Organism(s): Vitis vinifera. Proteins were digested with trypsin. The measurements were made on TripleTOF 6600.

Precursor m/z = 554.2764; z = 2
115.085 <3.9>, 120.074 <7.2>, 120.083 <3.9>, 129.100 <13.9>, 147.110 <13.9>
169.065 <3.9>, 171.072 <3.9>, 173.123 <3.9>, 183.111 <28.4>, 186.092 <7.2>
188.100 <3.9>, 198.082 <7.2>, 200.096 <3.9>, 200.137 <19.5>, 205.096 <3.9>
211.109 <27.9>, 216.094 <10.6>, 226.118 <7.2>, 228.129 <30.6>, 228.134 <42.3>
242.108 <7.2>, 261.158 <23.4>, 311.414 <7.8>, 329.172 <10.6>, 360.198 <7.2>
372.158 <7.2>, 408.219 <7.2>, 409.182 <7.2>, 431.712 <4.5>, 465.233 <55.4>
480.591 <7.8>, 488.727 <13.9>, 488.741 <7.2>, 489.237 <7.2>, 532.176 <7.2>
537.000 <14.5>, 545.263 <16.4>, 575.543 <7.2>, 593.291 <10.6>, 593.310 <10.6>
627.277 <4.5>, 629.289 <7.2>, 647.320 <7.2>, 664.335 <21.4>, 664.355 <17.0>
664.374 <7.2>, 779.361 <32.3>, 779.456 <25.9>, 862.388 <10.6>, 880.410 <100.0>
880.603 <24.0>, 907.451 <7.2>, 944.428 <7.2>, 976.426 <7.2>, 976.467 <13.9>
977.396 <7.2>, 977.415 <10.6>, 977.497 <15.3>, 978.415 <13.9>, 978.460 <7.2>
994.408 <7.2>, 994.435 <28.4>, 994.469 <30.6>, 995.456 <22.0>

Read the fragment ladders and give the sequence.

Taking the precursor at m/z 554.2764 with its charge of 2+, we get a neutral mass of 1106.538 Da.

The y ladder begins at 19.018 (water plus a proton) and is read from the C-terminus:
y1 147.110: +128.092 = K
y2 261.158: +114.048 = N
y3 408.219: +147.061 = F
y4 465.233: +57.014 = G
y5 593.310: +128.077 = Q
y6 664.335: +71.025 = A
y7 779.361: +115.026 = D
y8 880.410: +101.049 = T
y9 994.469: +114.059 = N
End of the y ladder to MH+: 113.08 = L/I

b ladder as read from the N-terminus, with a proton (1.007) as the base:
b2 228.134: +227.127 = a gap (could be A + R, or L/I + N, or Q + V, in either order)
b3 329.172: +101.038 = T

Peptide match LNTDAQGFNK; calc. mass 1106.536 Da. The masses do not tell L from I, so that choice is not read from the ladders.

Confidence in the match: confident
Ions assigned: 120.08 is imm. F, 129.10 is y1-H2O, 147.11 is y1, 188.10 is int. NT-CO, 198.08 is int. NT-H2O, 200.14 is a2, 205.10 is int. GF, 211.11 is b2-NH3, 216.09 is int. NT, 228.13 is b2, 261.16 is y2, 329.17 is b3, 408.22 is y3, 431.71 is y8-H2O++, 465.23 is y4, 488.73 is y9-H2O++, 489.24 is y9-NH3++, 545.26 is p-H2O++, 593.31 is y5, 647.32 is y6-NH3, 664.34 is y6, 779.36 is y7, 862.39 is y8-H2O, 880.41 is y8, 944.43 is b9-NH3, 976.47 is y9-H2O, 977.42 is y9-NH3, 994.47 is y9, 995.46 is y9 iso1